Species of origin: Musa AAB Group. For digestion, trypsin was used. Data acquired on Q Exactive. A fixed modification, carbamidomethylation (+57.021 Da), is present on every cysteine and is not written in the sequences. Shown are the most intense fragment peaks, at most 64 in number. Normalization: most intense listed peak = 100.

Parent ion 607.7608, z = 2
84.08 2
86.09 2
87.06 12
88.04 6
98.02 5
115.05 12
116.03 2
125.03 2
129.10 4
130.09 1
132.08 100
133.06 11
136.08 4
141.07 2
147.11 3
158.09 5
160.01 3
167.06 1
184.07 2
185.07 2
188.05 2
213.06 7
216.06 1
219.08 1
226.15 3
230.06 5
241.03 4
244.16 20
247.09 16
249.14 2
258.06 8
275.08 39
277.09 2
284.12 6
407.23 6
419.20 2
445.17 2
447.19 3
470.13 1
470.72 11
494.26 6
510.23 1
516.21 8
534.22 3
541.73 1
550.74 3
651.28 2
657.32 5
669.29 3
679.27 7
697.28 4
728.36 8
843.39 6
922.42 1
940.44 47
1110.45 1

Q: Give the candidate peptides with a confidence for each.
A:
  NCPDAYSYPK (very high, 99%)

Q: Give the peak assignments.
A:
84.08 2 n/a
86.09 2 n/a
87.06 12 a1
88.04 6 immonium D
98.02 5 n/a
115.05 12 n/a
116.03 2 n/a
125.03 2 n/a
129.10 4 n/a
130.09 1 y1-NH3
132.08 100 n/a
133.06 11 n/a
136.08 4 immonium Y
141.07 2 n/a
147.11 3 y1
158.09 5 n/a
160.01 3 n/a
167.06 1 n/a
184.07 2 n/a
185.07 2 n/a
188.05 2 n/a
213.06 7 n/a
216.06 1 n/a
219.08 1 n/a
226.15 3 y2-H2O
230.06 5 n/a
241.03 4 n/a
244.16 20 y2
247.09 16 a2
249.14 2 n/a
258.06 8 b2-NH3
275.08 39 b2
277.09 2 n/a
284.12 6 int PDA
407.23 6 y3
419.20 2 n/a
445.17 2 n/a
447.19 3 int PDAY
470.13 1 b4-NH3
470.72 11 y8++
494.26 6 y4
510.23 1 n/a
516.21 8 n/a
534.22 3 int PDAYS
541.73 1 y9-H2O++
550.74 3 y9++
651.28 2 n/a
657.32 5 y5
669.29 3 n/a
679.27 7 n/a
697.28 4 int PDAYSY
728.36 8 y6
843.39 6 y7
922.42 1 y8-H2O
940.44 47 y8
1110.45 1 n/a

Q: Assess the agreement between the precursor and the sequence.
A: Calc. m/z 607.7610, error -0.3 ppm.

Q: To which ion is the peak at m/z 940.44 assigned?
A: That peak, m/z 940.44, is y8: the last 8 residues (PDAYSYPK), charge 1+.

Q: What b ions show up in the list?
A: b2.

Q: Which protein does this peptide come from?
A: (wild Malaysian banana) hypothetical protein (GSMUA_245380.1, A0A804KP30, Musa acuminata), residues 191 to 200; number of other genes with the same peptide: 12.